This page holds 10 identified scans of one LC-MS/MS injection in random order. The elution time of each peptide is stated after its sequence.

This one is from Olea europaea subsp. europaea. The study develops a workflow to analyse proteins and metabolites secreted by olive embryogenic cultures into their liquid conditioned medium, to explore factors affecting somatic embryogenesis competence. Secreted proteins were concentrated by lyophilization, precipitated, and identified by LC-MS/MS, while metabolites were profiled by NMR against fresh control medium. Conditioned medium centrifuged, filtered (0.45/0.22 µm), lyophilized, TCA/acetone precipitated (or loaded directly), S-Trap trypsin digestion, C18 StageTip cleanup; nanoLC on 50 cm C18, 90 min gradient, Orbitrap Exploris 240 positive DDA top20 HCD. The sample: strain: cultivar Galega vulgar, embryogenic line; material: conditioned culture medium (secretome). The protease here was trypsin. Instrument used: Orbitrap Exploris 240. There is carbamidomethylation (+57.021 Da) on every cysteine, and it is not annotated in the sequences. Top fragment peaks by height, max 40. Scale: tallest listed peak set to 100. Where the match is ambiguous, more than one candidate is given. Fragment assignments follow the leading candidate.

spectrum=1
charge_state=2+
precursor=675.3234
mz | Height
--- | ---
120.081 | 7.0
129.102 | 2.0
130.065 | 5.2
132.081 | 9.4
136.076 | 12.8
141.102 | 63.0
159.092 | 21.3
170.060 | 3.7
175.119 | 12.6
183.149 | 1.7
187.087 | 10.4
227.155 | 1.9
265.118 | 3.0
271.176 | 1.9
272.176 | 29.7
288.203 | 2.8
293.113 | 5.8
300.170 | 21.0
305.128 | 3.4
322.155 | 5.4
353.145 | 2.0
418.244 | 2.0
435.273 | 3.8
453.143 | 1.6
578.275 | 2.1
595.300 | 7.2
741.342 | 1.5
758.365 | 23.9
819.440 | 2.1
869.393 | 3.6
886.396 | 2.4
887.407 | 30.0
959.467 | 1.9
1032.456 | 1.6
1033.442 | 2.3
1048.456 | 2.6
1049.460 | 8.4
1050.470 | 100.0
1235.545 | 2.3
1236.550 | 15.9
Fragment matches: [(175.119, "y1 +R"), (288.203, "y2 +L"), (435.273, "y3 +F"), (595.300, "y4 +C"), (758.365, "y5 +Y"), (887.407, "y6 +E"), (1050.470, "y7 +Y"), (1236.550, "y8 +W"), (300.170, "b2 +IW"), (271.176, "y2-NH3"), (418.244, "y3-NH3"), (578.275, "y4-NH3"), (741.342, "y5-NH3"), (869.393, "y6-H2O"), (1032.456, "y7-H2O"), (1033.442, "y7-NH3"), (272.176, "a2"), (265.118, "YE-CO internal"), (293.113, "YE internal"), (453.143, "EYC internal"), (120.081, "Imm-F"), (136.076, "Imm-Y"), (159.092, "Imm-W")]
Possible peptides:
#1 IWYEYCFLR [99%]
Eluted at 49.0 min

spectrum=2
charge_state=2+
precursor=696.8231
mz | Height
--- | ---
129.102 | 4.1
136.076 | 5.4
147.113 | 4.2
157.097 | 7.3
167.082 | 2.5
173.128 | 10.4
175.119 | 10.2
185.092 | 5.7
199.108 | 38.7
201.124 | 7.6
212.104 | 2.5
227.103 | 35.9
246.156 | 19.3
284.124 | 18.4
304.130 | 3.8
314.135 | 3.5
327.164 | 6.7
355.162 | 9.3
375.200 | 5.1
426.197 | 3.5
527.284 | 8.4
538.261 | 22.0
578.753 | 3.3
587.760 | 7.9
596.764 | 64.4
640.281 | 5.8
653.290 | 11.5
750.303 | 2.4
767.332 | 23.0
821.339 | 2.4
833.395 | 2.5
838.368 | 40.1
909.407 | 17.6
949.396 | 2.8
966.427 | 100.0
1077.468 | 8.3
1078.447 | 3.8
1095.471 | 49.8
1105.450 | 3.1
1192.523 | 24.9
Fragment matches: [(175.119, "y1 +R"), (246.156, "y2 +A"), (375.200, "y3 +E"), (538.261, "y4 +Y"), (653.290, "y5 +D"), (767.332, "y6 +N"), (838.368, "y7 +A"), (909.407, "y8 +A"), (966.427, "y9 +G"), (1095.471, "y10 +E"), (1192.523, "y11 +P"), (596.764, "y11++"), (640.281, "y12++ +S"), (201.124, "b2 +LS"), (750.303, "y6-NH3"), (821.339, "y7-NH3"), (949.396, "y9-NH3"), (1077.468, "y10-H2O"), (1078.447, "y10-NH3"), (587.760, "y11-H2O++"), (173.128, "a2"), (157.097, "SP-CO internal"), (167.082, "SP-H2O internal"), (185.092, "SP internal"), (199.108, "PE-CO internal"), (227.103, "PE internal"), (284.124, "PEG internal"), (314.135, "SPE internal"), (355.162, "PEGA internal"), (426.197, "PEGAA internal"), (136.076, "Imm-Y")]
Possible peptides:
#1 LSPEGAANDYEAR [99%]
Eluted at 23.9 min

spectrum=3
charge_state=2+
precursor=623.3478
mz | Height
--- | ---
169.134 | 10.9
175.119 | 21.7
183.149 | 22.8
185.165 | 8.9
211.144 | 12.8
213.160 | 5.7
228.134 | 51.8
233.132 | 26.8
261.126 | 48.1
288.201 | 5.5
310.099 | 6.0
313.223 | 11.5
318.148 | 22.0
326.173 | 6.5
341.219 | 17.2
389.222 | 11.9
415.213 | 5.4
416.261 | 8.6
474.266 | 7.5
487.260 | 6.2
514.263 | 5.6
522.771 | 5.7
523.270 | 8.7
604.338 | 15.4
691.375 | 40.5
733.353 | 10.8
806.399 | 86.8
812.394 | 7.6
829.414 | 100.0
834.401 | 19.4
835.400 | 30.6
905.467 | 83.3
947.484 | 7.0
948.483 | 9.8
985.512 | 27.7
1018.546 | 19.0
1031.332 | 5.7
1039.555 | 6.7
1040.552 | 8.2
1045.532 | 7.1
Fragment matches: [(175.119, "y1 +R"), (604.338, "y6"), (691.375, "y7 +S"), (806.399, "y8 +D"), (905.467, "y9 +V"), (1018.546, "y10 +I"), (228.134, "b3 +GGI"), (341.219, "b4 +I"), (313.223, "a4"), (185.165, "IV-CO internal"), (213.160, "IV internal")]
Possible peptides:
#1 GGIIVDSGTAVTR [99%]
Eluted at 28.9 min

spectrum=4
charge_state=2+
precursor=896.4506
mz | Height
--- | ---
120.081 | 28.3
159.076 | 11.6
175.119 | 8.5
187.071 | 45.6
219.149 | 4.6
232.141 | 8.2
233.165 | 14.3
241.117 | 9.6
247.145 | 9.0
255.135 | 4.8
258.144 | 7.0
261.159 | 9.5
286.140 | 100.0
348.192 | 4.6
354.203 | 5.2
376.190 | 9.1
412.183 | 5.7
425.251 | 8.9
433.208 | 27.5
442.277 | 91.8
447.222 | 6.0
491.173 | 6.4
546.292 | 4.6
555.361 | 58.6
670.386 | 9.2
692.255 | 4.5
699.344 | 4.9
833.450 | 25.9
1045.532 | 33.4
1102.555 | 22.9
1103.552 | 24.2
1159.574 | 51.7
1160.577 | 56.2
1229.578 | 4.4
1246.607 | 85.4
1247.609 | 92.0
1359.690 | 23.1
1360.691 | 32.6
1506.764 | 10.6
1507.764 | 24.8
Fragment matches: [(175.119, "y1 +R"), (232.141, "y2 +G"), (442.277, "y4 +PL"), (555.361, "y5 +I"), (670.386, "y6 +D"), (833.450, "y7 +Y"), (1045.532, "y9 +PD"), (1102.555, "y10 +G"), (1159.574, "y11 +G"), (1246.607, "y12 +S"), (1359.690, "y13 +L"), (1506.764, "y14 +F"), (187.071, "b2 +DA"), (286.140, "b3 +V"), (433.208, "b4 +F"), (546.292, "b5 +L"), (425.251, "y4-NH3"), (1229.578, "y12-NH3"), (159.076, "a2"), (258.144, "a3"), (219.149, "VF-CO internal"), (233.165, "FL-CO internal"), (247.145, "VF internal"), (261.159, "FL internal"), (348.192, "FLS internal"), (120.081, "Imm-F"), (1103.552, "y10 isotope"), (1160.577, "y11 isotope"), (1247.609, "y12 isotope"), (1360.691, "y13 isotope")]
Possible peptides:
#1 DAVFLSGGPDYDIPLGR [99%]
Eluted at 53.8 min

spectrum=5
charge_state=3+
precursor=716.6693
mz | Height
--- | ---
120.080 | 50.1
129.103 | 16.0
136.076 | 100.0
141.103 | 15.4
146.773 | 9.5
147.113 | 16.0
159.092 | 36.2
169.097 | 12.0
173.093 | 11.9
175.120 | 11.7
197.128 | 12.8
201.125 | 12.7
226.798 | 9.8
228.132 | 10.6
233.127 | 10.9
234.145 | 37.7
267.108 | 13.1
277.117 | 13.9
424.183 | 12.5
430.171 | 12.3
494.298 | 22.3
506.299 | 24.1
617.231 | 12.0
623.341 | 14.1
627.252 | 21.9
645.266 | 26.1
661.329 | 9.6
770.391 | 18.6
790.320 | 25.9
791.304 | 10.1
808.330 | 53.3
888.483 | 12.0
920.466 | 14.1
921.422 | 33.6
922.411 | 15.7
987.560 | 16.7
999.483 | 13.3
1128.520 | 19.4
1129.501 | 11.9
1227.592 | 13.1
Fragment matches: [(147.113, "y1 +K"), (234.145, "y2 +S"), (494.298, "y4 +FI"), (623.341, "y5 +E"), (999.483, "y8 +NDF"), (1128.520, "y9 +E"), (1227.592, "y10 +V"), (267.108, "b2 +EH"), (430.171, "b3 +Y"), (645.266, "b5 +NT"), (808.330, "b6 +Y"), (921.422, "b7 +I"), (129.103, "y1-H2O"), (627.252, "b5-H2O"), (790.320, "b6-H2O"), (791.304, "b6-NH3"), (201.125, "IS internal"), (277.117, "FE internal"), (120.080, "Imm-F"), (136.076, "Imm-Y")]
Possible peptides:
#1 EHYNTYIVENDFEFISK [99%]
Eluted at 46.2 min

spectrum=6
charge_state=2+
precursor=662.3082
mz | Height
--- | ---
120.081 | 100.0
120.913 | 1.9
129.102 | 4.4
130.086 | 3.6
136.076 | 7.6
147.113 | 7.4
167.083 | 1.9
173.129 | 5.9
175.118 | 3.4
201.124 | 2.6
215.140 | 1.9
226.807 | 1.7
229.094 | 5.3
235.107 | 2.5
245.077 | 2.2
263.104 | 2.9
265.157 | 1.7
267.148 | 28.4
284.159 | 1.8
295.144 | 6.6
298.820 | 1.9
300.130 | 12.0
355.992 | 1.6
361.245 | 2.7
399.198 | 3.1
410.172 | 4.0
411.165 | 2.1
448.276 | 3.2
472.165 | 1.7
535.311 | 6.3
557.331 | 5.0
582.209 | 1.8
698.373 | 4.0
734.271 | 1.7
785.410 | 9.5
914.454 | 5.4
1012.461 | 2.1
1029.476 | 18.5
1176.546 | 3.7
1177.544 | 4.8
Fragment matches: [(147.113, "y1 +K"), (361.245, "y3 +TI"), (448.276, "y4 +S"), (535.311, "y5 +S"), (698.373, "y6 +Y"), (785.410, "y7 +S"), (914.454, "y8 +E"), (1029.476, "y9 +D"), (1176.546, "y10 +F"), (295.144, "b2 +FF"), (410.172, "b3 +D"), (129.102, "y1-H2O"), (130.086, "y1-NH3"), (1012.461, "y9-NH3"), (267.148, "a2"), (215.140, "TI internal"), (235.107, "FD-CO internal"), (245.077, "DE internal"), (263.104, "FD internal"), (120.081, "Imm-F"), (136.076, "Imm-Y"), (1177.544, "y10 isotope")]
Possible peptides:
#1 FFDESYSSTIK [99%]
Eluted at 33.3 min

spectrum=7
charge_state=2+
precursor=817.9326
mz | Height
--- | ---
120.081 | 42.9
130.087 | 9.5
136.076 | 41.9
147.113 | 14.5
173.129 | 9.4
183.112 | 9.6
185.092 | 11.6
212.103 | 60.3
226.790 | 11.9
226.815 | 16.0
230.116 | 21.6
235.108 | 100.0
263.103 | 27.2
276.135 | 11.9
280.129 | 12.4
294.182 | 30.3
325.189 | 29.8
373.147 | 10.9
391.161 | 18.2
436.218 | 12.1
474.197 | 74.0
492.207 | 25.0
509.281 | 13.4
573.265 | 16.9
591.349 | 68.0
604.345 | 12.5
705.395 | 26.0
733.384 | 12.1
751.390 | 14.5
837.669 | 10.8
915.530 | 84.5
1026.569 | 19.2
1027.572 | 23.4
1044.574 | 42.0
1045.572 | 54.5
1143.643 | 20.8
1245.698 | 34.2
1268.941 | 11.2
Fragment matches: [(147.113, "y1 +K"), (294.182, "y2 +F"), (591.349, "y5 +PSI"), (705.395, "y6 +N"), (915.530, "y8 +PI"), (1044.574, "y9 +E"), (1143.643, "y10 +V"), (263.103, "b2 +DF"), (391.161, "b3 +Q"), (492.207, "b4 +T"), (130.087, "y1-NH3"), (1026.569, "y9-H2O"), (373.147, "b3-H2O"), (474.197, "b4-H2O"), (573.265, "b5-H2O"), (235.108, "a2"), (185.092, "PS internal"), (212.103, "NP internal"), (230.116, "QT internal"), (276.135, "FQ internal"), (325.189, "PIN internal"), (120.081, "Imm-F"), (1027.572, "y9-H2O isotope"), (1045.572, "y9 isotope")]
Possible peptides:
#1 DFQTVEPINPSIFK [90%]
Eluted at 49.7 min

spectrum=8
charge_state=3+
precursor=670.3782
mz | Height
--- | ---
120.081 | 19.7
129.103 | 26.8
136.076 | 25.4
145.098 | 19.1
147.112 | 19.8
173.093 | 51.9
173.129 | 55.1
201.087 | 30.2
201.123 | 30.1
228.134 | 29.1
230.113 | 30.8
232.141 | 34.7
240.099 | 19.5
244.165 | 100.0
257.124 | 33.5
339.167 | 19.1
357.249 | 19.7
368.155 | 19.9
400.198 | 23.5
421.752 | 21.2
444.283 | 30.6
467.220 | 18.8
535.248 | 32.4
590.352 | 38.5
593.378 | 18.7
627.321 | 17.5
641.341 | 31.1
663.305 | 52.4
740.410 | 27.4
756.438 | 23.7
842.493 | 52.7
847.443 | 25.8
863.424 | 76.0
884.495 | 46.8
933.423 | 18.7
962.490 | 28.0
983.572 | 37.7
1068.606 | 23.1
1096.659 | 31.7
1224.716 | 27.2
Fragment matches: [(147.112, "y1 +K"), (244.165, "y2 +P"), (357.249, "y3 +L"), (593.378, "y5 +HV"), (756.438, "y6 +Y"), (884.495, "y7 +Q"), (983.572, "y8 +V"), (1096.659, "y9 +L"), (1224.716, "y10 +Q"), (201.123, "b2 +LS"), (129.103, "y1-H2O"), (173.129, "a2"), (400.198, "YHV internal"), (136.076, "Imm-Y")]
Possible peptides:
#1 LSTQQQVQLVQYHVLPK [99%]
Eluted at 35.7 min

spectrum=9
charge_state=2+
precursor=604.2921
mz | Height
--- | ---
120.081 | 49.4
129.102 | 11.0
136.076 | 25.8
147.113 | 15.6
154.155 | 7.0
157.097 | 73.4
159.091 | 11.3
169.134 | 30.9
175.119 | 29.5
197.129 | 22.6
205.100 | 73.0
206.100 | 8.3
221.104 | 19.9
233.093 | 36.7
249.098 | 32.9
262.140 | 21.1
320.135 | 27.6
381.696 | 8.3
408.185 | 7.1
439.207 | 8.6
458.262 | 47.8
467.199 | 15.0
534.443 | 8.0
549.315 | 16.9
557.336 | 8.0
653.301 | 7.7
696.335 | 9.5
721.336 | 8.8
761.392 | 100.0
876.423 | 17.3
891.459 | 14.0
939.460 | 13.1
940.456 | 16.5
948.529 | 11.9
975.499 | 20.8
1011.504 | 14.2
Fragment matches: [(175.119, "y1 +R"), (549.315, "y4 +NLF"), (761.392, "y6 +PD"), (876.423, "y7 +D"), (975.499, "y8 +V"), (233.093, "b2 +TM"), (205.100, "a2"), (120.081, "Imm-F")]
Possible peptides:
#1 TMVDPDNLFR [99%]
Eluted at 41.6 min

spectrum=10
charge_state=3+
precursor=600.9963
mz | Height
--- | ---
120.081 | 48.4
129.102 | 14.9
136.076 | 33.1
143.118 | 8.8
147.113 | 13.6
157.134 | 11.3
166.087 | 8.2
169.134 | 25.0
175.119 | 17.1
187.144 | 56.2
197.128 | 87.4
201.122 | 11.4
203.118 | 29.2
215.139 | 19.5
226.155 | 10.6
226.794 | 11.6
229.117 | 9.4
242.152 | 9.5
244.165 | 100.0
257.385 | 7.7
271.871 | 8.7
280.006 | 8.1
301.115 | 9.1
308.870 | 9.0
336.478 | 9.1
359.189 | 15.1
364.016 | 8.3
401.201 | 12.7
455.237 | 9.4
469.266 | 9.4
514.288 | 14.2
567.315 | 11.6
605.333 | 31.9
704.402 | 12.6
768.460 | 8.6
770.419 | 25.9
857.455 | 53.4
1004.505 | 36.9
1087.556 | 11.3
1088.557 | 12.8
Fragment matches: [(147.113, "y1 +K"), (244.165, "y2 +P"), (359.189, "y3 +D"), (605.333, "y5 +FV"), (704.402, "y6 +V"), (1004.505, "y9 +GNE"), (567.315, "y16+++"), (215.139, "b2 +TL"), (514.288, "b5 +IDA"), (129.102, "y1-H2O"), (226.155, "y2-H2O"), (197.128, "b2-H2O"), (187.144, "a2"), (201.122, "ID-CO internal"), (229.117, "ID internal"), (301.115, "GNE internal"), (120.081, "Imm-F")]
Possible peptides:
#1 TLIDAIAVGNEVFVDPK [99%]
Eluted at 59.0 min